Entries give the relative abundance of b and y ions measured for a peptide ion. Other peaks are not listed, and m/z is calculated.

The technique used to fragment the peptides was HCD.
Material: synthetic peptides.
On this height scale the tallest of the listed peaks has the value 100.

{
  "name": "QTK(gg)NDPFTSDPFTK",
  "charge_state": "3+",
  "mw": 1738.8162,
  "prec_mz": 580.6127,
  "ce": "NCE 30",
  "ions": {"147.113": [11, "y(1)"], "230.114": [1, "b(2)"], "248.160": [11, "y(2)"], "293.651": [3, "b(4)++"], "351.164": [16, "b(5)++"], "395.229": [4, "y(3)"], "398.198": [4, "y(7)++"], "399.691": [13, "b(6)++"], "472.251": [18, "b(3)"], "492.282": [82, "y(4)"], "520.258": [14, "y(9)++"], "523.749": [6, "b(8)++"], "586.294": [8, "b(4)"], "607.309": [14, "y(5)"], "694.341": [53, "y(6)"], "701.321": [100, "b(5)"], "795.388": [100, "y(7)"], "798.374": [22, "b(6)"], "942.457": [20, "y(8)"], "945.442": [12, "b(7)"], "1039.510": [7, "y(9)"]}
}

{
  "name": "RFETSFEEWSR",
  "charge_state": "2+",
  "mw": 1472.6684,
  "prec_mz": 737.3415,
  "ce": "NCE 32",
  "ions": {"175.119": [67, "y(1)"], "262.151": [11, "y(2)"], "304.177": [7, "b(2)"], "433.219": [29, "b(3)"], "448.230": [67, "y(3)"], "513.730": [2, "b(8)++"], "534.267": [4, "b(4)"], "577.273": [46, "y(4)"], "606.770": [5, "b(9)++"], "621.299": [10, "b(5)"], "706.315": [14, "y(5)"], "768.367": [15, "b(6)"], "853.384": [15, "y(6)"], "897.410": [56, "b(7)"], "940.416": [15, "y(7)"], "1026.453": [100, "b(8)"], "1041.464": [38, "y(8)"], "1170.506": [29, "y(9)"], "1212.532": [18, "b(9)"], "1299.564": [20, "b(10)"], "1317.575": [53, "y(10)"]}
}

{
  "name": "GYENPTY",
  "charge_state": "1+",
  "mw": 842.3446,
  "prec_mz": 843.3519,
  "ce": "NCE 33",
  "ions": {"182.081": [8, "y(1)"], "221.092": [28, "b(2)"], "283.129": [39, "y(2)"], "350.135": [14, "b(3)"], "380.182": [100, "y(3)"], "464.178": [10, "b(4)"], "494.225": [9, "y(4)"], "561.230": [4, "b(5)"]}
}

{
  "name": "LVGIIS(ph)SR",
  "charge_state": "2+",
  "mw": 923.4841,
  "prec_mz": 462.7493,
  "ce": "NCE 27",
  "ions": {"175.119": [5, "y(1)"], "213.160": [46, "b(2)"], "270.181": [25, "b(3)"], "328.162": [1, "y(5)++"], "383.265": [6, "b(4)"], "406.207": [3, "y(7)++"], "429.149": [5, "y(3)"], "542.233": [21, "y(4)"], "655.317": [5, "y(5)"], "712.339": [100, "y(6)"], "811.407": [11, "y(7)"]}
}

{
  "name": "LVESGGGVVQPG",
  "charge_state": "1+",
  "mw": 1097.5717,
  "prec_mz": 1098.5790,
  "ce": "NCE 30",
  "ions": {"173.092": [18, "y(2)"], "213.160": [16, "b(2)"], "301.151": [8, "y(3)"], "342.202": [14, "b(3)"], "429.234": [12, "b(4)"], "486.256": [5, "b(5)"], "543.277": [8, "b(6)"], "600.299": [58, "b(7)"], "699.367": [100, "b(8)"], "798.436": [40, "b(9)"], "926.494": [19, "b(10)"]}
}

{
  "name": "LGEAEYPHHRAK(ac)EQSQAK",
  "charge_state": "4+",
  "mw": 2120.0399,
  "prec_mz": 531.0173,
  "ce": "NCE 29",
  "ions": {"147.113": [8, "y(1)"], "171.113": [12, "b(2)"], "300.155": [2, "b(3)"], "454.573": [5, "y(11)+++"], "486.924": [8, "y(12)+++"], "541.278": [8, "y(13)+++"], "544.296": [6, "y(9)++"], "584.292": [6, "y(14)+++"], "607.971": [31, "y(15)+++"], "612.826": [10, "y(10)++"], "650.985": [20, "y(16)+++"], "669.993": [100, "y(17)+++"], "681.355": [8, "y(11)++"], "729.882": [49, "y(12)++"], "811.413": [17, "y(13)++"], "875.935": [9, "y(14)++"], "911.453": [12, "y(15)++"]}
}

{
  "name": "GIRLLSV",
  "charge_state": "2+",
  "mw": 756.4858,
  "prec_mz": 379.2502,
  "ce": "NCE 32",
  "ions": {"118.086": [96, "y(1)"], "171.113": [6, "b(2)"], "205.118": [100, "y(2)"], "320.711": [3, "b(6)++"], "327.214": [88, "b(3)"], "440.298": [72, "b(4)"], "553.382": [100, "b(5)"], "587.388": [42, "y(5)"], "640.414": [76, "b(6)"]}
}

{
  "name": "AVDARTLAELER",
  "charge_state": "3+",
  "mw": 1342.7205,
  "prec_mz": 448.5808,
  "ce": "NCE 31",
  "ions": {"171.113": [8, "b(2)"], "175.119": [5, "y(1)"], "286.140": [1, "b(3)"], "304.162": [2, "y(2)"], "417.246": [5, "y(3)"], "494.283": [1, "y(8)++"], "529.801": [34, "y(9)++"], "546.288": [4, "y(4)"], "587.315": [100, "y(10)++"], "617.325": [6, "y(5)"], "636.849": [9, "y(11)++"], "727.410": [1, "b(7)"], "730.409": [2, "y(6)"], "798.447": [1, "b(8)"], "831.457": [2, "y(7)"]}
}

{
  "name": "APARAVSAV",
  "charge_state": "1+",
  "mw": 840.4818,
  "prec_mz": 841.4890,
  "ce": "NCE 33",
  "ions": {"169.097": [30, "b(2)"], "240.134": [19, "b(3)"], "396.235": [100, "b(4)"], "467.272": [29, "b(5)"], "566.341": [23, "b(6)"], "602.362": [24, "y(6)"], "653.373": [17, "b(7)"], "673.399": [14, "y(7)"], "724.410": [58, "b(8)"], "770.452": [12, "y(8)"]}
}

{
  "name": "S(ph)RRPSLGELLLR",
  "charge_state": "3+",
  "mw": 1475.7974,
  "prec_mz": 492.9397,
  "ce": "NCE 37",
  "ions": {"175.119": [97, "y(1)"], "201.147": [3, "y(3)++"], "257.689": [4, "y(4)++"], "288.203": [29, "y(2)"], "401.287": [59, "y(3)"], "482.224": [3, "b(8)++"], "499.306": [8, "y(9)++"], "514.371": [75, "y(4)"], "538.766": [3, "b(9)++"], "577.356": [15, "y(10)++"], "643.414": [28, "y(5)"], "700.435": [100, "y(6)"], "813.519": [15, "y(7)"], "900.551": [8, "y(8)"], "997.604": [19, "y(9)"]}
}

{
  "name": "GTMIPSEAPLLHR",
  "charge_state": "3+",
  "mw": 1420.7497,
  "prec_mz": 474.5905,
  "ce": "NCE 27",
  "ions": {"159.076": [5, "b(2)"], "175.119": [4, "y(1)"], "290.117": [14, "b(3)"], "312.178": [3, "y(2)"], "318.203": [7, "y(5)++"], "353.722": [2, "y(6)++"], "403.201": [4, "b(4)"], "418.243": [1, "y(7)++"], "425.262": [4, "y(3)"], "461.759": [5, "y(8)++"], "510.285": [100, "y(9)++"], "538.346": [2, "y(4)"], "566.827": [12, "y(10)++"], "632.348": [2, "y(11)++"], "635.399": [30, "y(5)"], "682.871": [2, "y(12)++"], "706.436": [9, "y(6)"], "835.478": [10, "y(7)"], "922.510": [12, "y(8)"], "1019.563": [7, "y(9)"]}
}

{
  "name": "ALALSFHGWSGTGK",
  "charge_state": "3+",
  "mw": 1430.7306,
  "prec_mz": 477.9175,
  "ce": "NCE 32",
  "ions": {"147.113": [11, "y(1)"], "185.128": [100, "b(2)"], "204.134": [24, "y(2)"], "256.166": [14, "b(3)"], "305.182": [8, "y(3)"], "362.203": [11, "y(4)"], "415.201": [68, "y(8)++"], "449.235": [21, "y(5)"], "488.735": [21, "y(9)++"], "532.251": [62, "y(10)++"], "588.793": [42, "y(11)++"], "624.312": [87, "y(12)++"], "635.315": [12, "y(6)"], "680.854": [5, "y(13)++"], "692.336": [73, "y(7)"], "829.395": [38, "y(8)"], "976.464": [10, "y(9)"], "1063.496": [21, "y(10)"], "1176.580": [1, "y(11)"]}
}